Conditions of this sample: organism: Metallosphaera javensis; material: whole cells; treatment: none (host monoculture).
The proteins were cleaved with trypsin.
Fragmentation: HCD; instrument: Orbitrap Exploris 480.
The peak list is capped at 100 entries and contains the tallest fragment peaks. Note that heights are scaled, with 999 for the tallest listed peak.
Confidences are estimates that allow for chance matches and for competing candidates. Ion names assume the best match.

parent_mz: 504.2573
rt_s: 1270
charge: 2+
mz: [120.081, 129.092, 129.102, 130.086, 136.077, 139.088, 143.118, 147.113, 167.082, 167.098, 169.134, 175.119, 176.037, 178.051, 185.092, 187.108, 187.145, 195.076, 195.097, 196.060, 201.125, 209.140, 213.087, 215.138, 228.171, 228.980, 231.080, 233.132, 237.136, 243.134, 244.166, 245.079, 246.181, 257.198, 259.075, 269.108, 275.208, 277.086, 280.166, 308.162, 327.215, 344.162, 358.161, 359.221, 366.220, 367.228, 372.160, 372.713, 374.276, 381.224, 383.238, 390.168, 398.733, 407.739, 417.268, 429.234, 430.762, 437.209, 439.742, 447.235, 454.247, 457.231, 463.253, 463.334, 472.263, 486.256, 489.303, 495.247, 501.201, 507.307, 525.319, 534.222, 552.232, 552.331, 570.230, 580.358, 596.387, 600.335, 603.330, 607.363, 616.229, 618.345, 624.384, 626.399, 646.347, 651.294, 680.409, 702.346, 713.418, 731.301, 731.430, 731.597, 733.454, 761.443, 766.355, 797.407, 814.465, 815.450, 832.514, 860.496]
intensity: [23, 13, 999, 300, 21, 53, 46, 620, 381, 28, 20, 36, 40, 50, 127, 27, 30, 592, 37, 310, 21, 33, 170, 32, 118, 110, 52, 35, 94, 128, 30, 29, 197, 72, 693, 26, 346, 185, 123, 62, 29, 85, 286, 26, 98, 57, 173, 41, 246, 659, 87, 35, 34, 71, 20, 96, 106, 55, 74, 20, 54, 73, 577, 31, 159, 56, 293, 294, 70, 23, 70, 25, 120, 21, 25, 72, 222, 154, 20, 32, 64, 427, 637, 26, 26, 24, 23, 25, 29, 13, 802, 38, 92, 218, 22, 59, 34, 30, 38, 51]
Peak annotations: 147.11 [y1], 275.21 [y2], 374.28 [y3], 489.30 [y4], 618.35 [y5], 731.43 [y6], 366.22 [y6^2], 277.09 [b2], 390.17 [b3], 129.10 [y1-H2O], 130.09 [y1-NH3], 257.20 [y2-H2O], 600.34 [y5-H2O], 713.42 [y6-H2O], 814.47 [y7-CH4SO], 213.09 [b2-CH4SO], 259.08 [b2-H2O], 372.16 [b3-H2O], 501.20 [b4-H2O], 616.23 [b5-H2O], 797.41 [b7-CH4SO], 495.25 [prec-H2O^2], 358.16 [internal-LED], 457.23 [internal-LEDV]
ID: EM(+15.99)LEDVKK
Probability: 99%
Calculated mass: 1006.5005 Da
Precursor mass error: -0.4 ppm
Share of listed intensity explained: 48%
Cleavages seen: 6 of 7
Precursor neutral mass: 1006.500 Da